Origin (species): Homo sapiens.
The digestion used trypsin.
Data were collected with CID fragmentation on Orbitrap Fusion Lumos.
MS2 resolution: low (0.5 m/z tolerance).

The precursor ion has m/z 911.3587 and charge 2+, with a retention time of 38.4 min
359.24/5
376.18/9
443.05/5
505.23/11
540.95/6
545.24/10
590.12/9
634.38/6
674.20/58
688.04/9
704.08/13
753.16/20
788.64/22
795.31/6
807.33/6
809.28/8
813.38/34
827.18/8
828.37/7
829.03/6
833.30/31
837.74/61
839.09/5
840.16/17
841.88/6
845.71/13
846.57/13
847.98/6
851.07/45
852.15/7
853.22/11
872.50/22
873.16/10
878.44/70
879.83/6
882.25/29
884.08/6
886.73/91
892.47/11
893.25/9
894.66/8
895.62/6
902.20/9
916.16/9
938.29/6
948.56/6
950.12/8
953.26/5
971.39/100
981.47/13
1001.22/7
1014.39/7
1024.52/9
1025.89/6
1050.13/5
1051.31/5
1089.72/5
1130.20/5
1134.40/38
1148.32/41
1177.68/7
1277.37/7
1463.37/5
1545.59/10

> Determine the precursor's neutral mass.
1820.703 Da, calculated as (m/z − 1.00728) × 2.

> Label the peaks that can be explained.
971.39 [b7] | 674.20 [b4] | 851.07 [y6] | 1148.32 [y9] | 1134.40 [b8] | 753.16 [y6-98] | 1545.59 [b11] | 545.24 [b3] | 902.20 [parent-18(2+)] | 590.12 [y5-98] | 688.04 [y5] | 950.12 [y7] | 1277.37 [y10] | 1051.31 [y8] | 1463.37 [y12] | 953.26 [y8-98] | 359.24 [b1]

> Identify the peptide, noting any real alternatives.
1. (+229.16)-EGEEPTVYS(+79.97)DEEE | 0.95

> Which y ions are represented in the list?
y5, y6, y7, y8, y9, y10 and y12.

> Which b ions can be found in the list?
b1, b3, b4, b7, b8 and b11.

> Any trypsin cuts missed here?
No, none.